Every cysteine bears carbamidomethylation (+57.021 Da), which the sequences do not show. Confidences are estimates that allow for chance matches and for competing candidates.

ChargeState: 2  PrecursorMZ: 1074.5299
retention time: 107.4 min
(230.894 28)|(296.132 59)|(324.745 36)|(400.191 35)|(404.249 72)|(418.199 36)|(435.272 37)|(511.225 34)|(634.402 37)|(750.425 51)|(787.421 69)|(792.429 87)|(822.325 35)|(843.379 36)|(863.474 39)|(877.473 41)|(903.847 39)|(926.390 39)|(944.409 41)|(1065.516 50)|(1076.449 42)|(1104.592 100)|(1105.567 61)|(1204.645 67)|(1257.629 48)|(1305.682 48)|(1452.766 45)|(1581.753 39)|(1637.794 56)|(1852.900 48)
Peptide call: GTHSQGQFTMPLAGMSLGSLK
Assignment confidence: 0.90
Mods: none | Molecular formula: C92H150N26O29S2 | Explained intensity: 43% | Backbone bonds with an ion: 8 of 20 | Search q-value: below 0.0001 | Species: Homo sapiens | Neutral mass: 2147.045 Da | Residues the ladder does not order: G1-H3, S4-Q5, G6-Q7, M10-L12, G14-L17, G18-K21
Fragment ions:
(230.894 28) <?>|(296.132 59) <b(3)>|(324.745 36) <?>|(400.191 35) <?>|(404.249 72) <y(4)>|(418.199 36) <?>|(435.272 37) <?>|(511.225 34) <b(5)>|(634.402 37) <?>|(750.425 51) <?>|(787.421 69) <?>|(792.429 87) <y(8)>|(822.325 35) <?>|(843.379 36) <b(8)>|(863.474 39) <y(9)>|(877.473 41) <?>|(903.847 39) <?>|(926.390 39) <?>|(944.409 41) <b(9)>|(1065.516 50) <prec-H2O++>|(1076.449 42) <?>|(1104.592 100) <?>|(1105.567 61) <?>|(1204.645 67) <y(12)>|(1257.629 48) <?>|(1305.682 48) <y(13)>|(1452.766 45) <y(14)>|(1581.753 39) <?>|(1637.794 56) <?>|(1852.900 48) <y(18)>

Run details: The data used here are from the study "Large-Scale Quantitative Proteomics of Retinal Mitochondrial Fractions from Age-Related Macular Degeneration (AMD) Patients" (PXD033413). Origin (species): Homo sapiens. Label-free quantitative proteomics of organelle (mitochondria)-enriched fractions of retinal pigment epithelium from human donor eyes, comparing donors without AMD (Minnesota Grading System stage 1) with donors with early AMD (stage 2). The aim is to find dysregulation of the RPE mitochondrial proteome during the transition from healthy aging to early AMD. Recorded for this sample: material: retinal pigment epithelium, organelle-enriched fraction; clinical group: early AMD (Minnesota Grading System stage 2). Digestion protease: trypsin. MS/MS acquired on Orbitrap Fusion Lumos.